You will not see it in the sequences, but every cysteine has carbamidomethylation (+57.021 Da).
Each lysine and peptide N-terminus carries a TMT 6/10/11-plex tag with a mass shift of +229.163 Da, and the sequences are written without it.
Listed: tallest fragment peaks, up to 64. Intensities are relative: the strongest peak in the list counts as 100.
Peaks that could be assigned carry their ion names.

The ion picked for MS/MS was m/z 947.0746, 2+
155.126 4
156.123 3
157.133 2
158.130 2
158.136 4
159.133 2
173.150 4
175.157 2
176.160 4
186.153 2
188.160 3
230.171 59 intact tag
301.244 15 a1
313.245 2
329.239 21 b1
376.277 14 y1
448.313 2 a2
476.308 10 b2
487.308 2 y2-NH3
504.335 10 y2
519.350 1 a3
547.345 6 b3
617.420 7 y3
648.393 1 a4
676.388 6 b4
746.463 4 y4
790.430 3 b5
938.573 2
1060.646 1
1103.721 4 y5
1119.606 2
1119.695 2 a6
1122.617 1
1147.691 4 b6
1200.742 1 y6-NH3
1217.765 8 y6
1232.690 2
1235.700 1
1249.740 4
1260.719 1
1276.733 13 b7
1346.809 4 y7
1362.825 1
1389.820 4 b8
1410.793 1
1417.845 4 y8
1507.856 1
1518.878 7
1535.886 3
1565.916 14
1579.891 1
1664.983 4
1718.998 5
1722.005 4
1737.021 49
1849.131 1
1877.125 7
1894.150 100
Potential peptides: {"VFAENKEIQK": 0.99}
Modified residues: only the fixed ones | Molecular formula: C78[13C]12H148N17[15N]3O23 | Precursor error: +0.4 ppm | Share of listed intensity explained: 46% | Cleavages seen: 9 of 9 | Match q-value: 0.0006 | Source protein: Anterior gradient protein 2 homolog (AGR2, O95994) | Observed mass: 1892.135 Da

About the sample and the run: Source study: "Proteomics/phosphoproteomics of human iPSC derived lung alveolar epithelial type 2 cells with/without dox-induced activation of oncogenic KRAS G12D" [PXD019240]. The sample derives from Homo sapiens. Experimental condition: strain: iPSC line with NKX2-1 GFP and SFTPC tdTomato reporters; material: iPSC-derived alveolar epithelial type 2 cells; genotype: doxycycline-inducible KRAS G12D in AAVS1; extract: whole proteome; tmt mix: doxycycline vs vehicle. Protease: trypsin. The measurements were made on Q Exactive HF-X. Where isotope peaks gave a fragment's charge, it was converted to its singly charged m/z.